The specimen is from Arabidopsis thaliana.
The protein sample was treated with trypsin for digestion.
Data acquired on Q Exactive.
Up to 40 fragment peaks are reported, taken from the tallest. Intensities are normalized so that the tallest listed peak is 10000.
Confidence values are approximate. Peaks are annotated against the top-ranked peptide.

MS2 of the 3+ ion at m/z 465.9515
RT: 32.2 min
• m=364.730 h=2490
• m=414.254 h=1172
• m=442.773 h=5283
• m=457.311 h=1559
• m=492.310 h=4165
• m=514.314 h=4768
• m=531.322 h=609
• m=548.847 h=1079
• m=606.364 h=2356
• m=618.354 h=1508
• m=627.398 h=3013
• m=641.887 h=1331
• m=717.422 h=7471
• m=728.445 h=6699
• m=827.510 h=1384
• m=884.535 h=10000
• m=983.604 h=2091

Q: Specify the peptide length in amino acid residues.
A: The peptide is 14 residues long.

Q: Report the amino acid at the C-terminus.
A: Arginine (R).

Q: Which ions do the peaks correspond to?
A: 514.314 [y5+]; 627.398 [y6+ +L]; 728.445 [y7+ +T]; 364.730 [y7++]; 827.510 [y8+ +V]; 884.535 [y9+ +G]; 442.773 [y9++]; 983.604 [y10+ +V]; 492.310 [y10++]; 548.847 [y11++ +L]; 606.364 [y12++ +D]; 641.887 [y13++ +A]

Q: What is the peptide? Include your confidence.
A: LADLVGVTLGPKGR
Certainty: 99%

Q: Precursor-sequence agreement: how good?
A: Calculated m/z 465.9488 implies an error of +5.8 ppm.

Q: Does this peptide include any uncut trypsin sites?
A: The missed-cleavage count is 1, with no cut after K12.